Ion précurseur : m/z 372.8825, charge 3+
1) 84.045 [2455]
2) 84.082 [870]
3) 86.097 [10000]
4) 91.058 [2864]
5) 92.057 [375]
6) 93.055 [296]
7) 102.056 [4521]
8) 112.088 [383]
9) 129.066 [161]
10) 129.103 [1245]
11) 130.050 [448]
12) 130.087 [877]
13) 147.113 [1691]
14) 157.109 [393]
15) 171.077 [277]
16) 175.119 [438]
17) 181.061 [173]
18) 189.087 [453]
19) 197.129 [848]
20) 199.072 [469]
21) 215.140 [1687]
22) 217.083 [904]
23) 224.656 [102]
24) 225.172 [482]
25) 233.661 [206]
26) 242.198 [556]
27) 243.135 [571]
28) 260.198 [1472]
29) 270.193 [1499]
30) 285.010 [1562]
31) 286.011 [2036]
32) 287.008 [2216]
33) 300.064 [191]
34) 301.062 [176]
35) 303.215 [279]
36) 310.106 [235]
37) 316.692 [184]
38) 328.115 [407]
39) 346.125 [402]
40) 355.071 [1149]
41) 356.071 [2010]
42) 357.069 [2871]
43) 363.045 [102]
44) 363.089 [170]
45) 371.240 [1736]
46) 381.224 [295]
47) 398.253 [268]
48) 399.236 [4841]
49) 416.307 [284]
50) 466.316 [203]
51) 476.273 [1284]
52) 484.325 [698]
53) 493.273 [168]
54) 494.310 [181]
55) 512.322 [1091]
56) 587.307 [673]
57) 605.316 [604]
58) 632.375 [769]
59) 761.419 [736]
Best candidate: RLEIESEIK
Estimated confidence: high
Also possible: none close
Monoisotopic mass: 1115.6186 Da; Intensity explained: 65%; Backbone bonds with an ion: 6 of 8; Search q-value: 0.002; Source protein: PH domain-containing protein DDB_G0275795 (DDB_G0275795, Q1ZXL0); Residues whose order the peaks leave open: R1-L2, S6-E7
Labelled peaks: {"84.045": "immonium E-H2O", "84.082": "immonium K-NH3", "86.097": "immonium L/I", "102.056": "immonium E", "112.088": "immonium R-NH3", "129.103": "y1-H2O", "130.087": "y1-NH3", "147.113": "y1", "189.087": "int ES-CO", "199.072": "int ES-H2O", "215.140": "int LE-CO", "217.083": "int ES", "242.198": "a2", "243.135": "int LE", "260.198": "y2", "270.193": "b2", "328.115": "int ESE-H2O", "346.125": "int ESE", "371.240": "a3", "381.224": "b3-H2O", "399.236": "b3", "476.273": "y4", "484.325": "a4", "494.310": "b4-H2O", "512.322": "b4", "587.307": "y5-H2O", "605.316": "y5"}

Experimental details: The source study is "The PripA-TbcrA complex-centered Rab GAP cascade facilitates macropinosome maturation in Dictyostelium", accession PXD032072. Source species: Dictyostelium discoideum. The digestion used trypsin. Spectra were acquired by HCD fragmentation; the instrument was Q Exactive.